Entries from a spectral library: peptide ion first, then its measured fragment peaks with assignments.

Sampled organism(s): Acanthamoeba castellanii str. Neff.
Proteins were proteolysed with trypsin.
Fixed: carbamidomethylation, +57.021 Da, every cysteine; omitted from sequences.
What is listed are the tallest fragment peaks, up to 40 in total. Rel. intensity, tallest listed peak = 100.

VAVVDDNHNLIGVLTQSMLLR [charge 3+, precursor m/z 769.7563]
mz 143.118 abund 20 = a2
mz 171.113 abund 42 = b2
mz 175.119 abund 14 = y1
mz 225.160 abund 10
mz 270.181 abund 24 = b3
mz 288.203 abund 7 = y2
mz 401.287 abund 8 = y3
mz 532.328 abund 11 = y4
mz 619.360 abund 38 = y5
mz 709.289 abund 9
mz 730.395 abund 7 = b14++
mz 747.419 abund 45 = y6
mz 794.345 abund 9
mz 808.359 abund 11
mz 848.466 abund 100 = y7
mz 907.428 abund 14
mz 921.443 abund 8
mz 943.537 abund 9 = y8-H2O
mz 961.551 abund 64 = y8
mz 964.444 abund 33 = b9
mz 978.464 abund 20
mz 1020.527 abund 9
mz 1049.534 abund 28 = a10
mz 1060.615 abund 12 = y9
mz 1077.532 abund 75 = b10
mz 1099.630 abund 11 = y10-H2O
mz 1117.640 abund 93 = y10
mz 1148.576 abund 16
mz 1176.601 abund 8
mz 1190.616 abund 23 = b11
mz 1230.729 abund 21 = y11
mz 1247.640 abund 60 = b12
mz 1343.812 abund 9 = y12
mz 1346.706 abund 24 = b13
mz 1457.850 abund 8 = y13
mz 1939.007 abund 16 = y17
mz 2020.057 abund 15 = b19
mz 2038.074 abund 23 = y18
mz 2137.142 abund 29 = y19
mz 2208.181 abund 15 = y20
Match confidence: very strong